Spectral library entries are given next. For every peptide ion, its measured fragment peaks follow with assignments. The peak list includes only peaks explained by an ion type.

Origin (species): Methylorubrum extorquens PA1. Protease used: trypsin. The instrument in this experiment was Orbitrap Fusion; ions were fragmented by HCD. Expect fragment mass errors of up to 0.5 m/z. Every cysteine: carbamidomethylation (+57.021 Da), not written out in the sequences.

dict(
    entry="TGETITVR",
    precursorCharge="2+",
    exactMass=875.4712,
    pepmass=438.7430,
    ms2=[(131.08, 370, "a2"), (141.14, 121, "b2-H2O"), (157.11, 218, "y1-H2O"), (159.07, 875, "b2"), (175.11, 342, "y1"), (270.10, 168, "b3-H2O"), (274.18, 123, "y2"), (288.05, 219, "b3"), (371.18, 95, "b4-H2O"), (375.23, 644, "y3"), (376.20, 86, "y3 isotope"), (488.30, 467, "y4"), (489.37, 111, "y4 isotope"), (571.31, 68, "y5-H2O"), (589.37, 999, "y5"), (590.41, 263, "y5 isotope"), (700.41, 98, "y6-H2O"), (718.46, 379, "y6"), (719.48, 126, "y6 isotope"), (775.54, 189, "y7")]
)
Match confidence: confident

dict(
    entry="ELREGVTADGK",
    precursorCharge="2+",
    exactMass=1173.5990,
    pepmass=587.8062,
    ms2=[(129.14, 356, "y1-H2O"), (147.13, 240, "y1"), (204.19, 999, "y2"), (319.12, 225, "y3"), (390.30, 135, "y4"), (491.22, 194, "y5"), (500.42, 89, "a4"), (523.40, 682, "y10^2+"), (528.34, 160, "b4"), (578.77, 905, "precursor-H2O^2+"), (656.43, 137, "a6"), (684.42, 141, "b6"), (767.44, 142, "b7-H2O"), (856.47, 205, "b8"), (953.57, 90, "b9-H2O"), (971.52, 902, "b9"), (972.54, 294, "b9 isotope"), (1028.60, 163, "b10 or y10-NH3")]
)
Match confidence: confident